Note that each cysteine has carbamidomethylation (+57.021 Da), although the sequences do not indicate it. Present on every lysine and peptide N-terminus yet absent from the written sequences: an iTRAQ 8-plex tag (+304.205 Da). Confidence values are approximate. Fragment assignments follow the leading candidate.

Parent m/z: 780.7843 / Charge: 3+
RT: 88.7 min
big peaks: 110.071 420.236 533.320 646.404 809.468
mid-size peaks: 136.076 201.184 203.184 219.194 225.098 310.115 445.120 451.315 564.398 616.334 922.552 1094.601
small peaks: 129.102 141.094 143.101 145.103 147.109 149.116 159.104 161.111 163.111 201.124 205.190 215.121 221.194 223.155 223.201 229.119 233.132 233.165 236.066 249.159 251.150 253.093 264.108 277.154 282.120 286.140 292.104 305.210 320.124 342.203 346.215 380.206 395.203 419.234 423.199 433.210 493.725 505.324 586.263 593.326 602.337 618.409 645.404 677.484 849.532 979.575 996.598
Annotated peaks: 451.315 y1, 564.398 y2, 677.484 y3, 849.532 y5, 996.598 y6, 420.236 b1, 533.320 b2, 646.404 b3, 809.468 b4, 922.552 b5, 979.575 b6, 1094.601 b7, 616.334 b8++, 505.324 a2, 618.409 a3, 201.124 int(DI-CO), 223.155 int(HI-CO), 225.098 int(DH-CO), 229.119 int(DI), 249.159 int(LY-CO), 251.150 int(HI), 253.093 int(DH), 277.154 int(LY), 286.140 int(IGD), 310.115 int(GDH), 320.124 int(FGD), 342.203 int(DIL), 423.199 int(IGDH), 433.210 int(IFGD), 110.071 Imm-H, 136.076 Imm-Y, 305.210 cleaved tag
Candidate peptides: {"DILYIGDHIFGDILK": 0.99}
Mods: only the fixed ones; Calculated mass: 2339.3350 Da; Precursor mass error: -1.7 ppm; Matched intensity: 75%; Bonds covered: 13 of 14; From protein: Cytosolic purine 5'-nucleotidase (Nt5c2, D3ZMY7); Position in protein: 345-359; Neutral mass: 2339.331 Da

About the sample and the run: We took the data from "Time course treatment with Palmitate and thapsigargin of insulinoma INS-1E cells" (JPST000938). Sample source (organism): Rattus rattus. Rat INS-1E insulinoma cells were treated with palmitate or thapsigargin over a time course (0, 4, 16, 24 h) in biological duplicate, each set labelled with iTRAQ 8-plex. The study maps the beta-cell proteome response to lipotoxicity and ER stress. Experimental condition: material: INS-1E insulinoma cells; strain: INS-1E. Protein digestion was performed with trypsin. The instrument was LTQ Orbitrap Velos, and the fragmentation method was HCD.